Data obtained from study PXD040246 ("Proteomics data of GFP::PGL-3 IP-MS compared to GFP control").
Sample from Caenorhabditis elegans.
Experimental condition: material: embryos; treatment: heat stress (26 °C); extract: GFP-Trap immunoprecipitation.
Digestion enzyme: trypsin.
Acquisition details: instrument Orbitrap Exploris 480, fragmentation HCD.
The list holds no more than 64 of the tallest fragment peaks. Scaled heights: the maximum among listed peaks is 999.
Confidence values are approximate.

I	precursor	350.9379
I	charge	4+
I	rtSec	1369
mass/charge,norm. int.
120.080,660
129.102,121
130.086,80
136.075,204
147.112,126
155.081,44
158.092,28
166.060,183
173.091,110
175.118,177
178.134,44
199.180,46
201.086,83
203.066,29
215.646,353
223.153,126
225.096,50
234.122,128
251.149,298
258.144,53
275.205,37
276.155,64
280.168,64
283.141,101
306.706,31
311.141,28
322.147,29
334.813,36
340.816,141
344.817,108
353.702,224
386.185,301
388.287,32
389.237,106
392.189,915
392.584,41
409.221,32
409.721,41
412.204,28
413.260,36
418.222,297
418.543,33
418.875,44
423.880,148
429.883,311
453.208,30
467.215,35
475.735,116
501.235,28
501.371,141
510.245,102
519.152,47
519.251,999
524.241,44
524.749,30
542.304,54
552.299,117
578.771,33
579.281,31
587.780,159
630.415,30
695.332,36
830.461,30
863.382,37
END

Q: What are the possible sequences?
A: LLHSDEFEVRR
Certainty: 0.99
Lower-ranked matches: none

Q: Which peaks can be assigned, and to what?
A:
mz,ion
175.12,y1 +R
215.65,y3(2+) +VR
280.17,y4(2+) +E
353.70,y5(2+) +F
418.22,y6(2+) +E
475.74,y7(2+) +D
519.25,y8(2+) +S
587.78,y9(2+) +H
392.19,y9(3+)
429.88,y10(3+) +L
695.33,b6
158.09,y1-NH3
413.26,y3-NH3
542.30,y4-NH3
409.22,y6-H2O(2+)
510.25,y8-H2O(2+)
578.77,y9-H2O(2+)
199.18,a2
203.07,int SD
223.15,int LH-CO
225.10,int HS
251.15,int LH
453.21,int LHSD
120.08,Imm-F

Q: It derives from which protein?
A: Transforming acid coiled-coil-containing protein 1 (tac-1, G5ECG0), residues 72 to 82.

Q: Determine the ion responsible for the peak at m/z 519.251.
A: Peak m/z 519.251 -> y8(2+): the last 8 residues (SDEFEVRR), charge 2+.

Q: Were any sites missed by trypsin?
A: Yes: after R10 (1 in all).